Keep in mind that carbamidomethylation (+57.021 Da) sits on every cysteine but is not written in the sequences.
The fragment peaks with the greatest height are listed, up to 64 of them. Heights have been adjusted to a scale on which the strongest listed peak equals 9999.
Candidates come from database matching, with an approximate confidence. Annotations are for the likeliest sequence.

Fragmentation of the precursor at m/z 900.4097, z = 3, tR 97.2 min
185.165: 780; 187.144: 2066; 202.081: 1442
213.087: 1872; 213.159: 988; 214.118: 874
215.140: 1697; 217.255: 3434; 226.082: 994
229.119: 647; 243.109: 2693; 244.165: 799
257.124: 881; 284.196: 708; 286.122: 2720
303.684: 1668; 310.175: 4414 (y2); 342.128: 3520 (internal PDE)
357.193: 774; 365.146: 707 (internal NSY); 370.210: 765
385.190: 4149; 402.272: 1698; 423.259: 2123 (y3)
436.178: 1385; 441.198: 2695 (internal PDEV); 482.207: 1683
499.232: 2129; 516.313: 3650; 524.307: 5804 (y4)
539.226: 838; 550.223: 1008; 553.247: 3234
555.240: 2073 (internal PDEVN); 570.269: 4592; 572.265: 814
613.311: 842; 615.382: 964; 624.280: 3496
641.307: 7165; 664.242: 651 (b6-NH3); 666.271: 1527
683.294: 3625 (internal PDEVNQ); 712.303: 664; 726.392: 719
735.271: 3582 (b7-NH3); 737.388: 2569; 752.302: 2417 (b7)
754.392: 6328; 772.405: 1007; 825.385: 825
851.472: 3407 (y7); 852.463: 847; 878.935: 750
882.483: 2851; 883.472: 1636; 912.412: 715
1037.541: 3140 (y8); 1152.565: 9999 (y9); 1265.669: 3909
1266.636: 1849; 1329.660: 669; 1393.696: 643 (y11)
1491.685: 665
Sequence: AMNSYNAPDEVNQIDWNNVTLYK [90%]
Modified residues: none
Precursor mass error: -9.6 ppm
Share of listed intensity explained: 35%
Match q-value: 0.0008
From protein: pullulanase (pulA, A0AAX1K2T8)
Protein positions: 645-667
Taxon: Streptococcus mutans
Order taken from the database: A1-A7, P8-N12, Q13-I14, N17-V19, Y22-K23

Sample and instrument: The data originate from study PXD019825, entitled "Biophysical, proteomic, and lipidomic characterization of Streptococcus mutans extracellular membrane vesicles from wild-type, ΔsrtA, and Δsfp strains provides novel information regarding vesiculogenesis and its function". Source organism: Streptococcus mutans serotype C. The sample: material: cytoplasmic membrane; medium: Terleckyj defined medium; genotype: wild type. The protease here was trypsin. What were the spectra measured on? Q Exactive HF.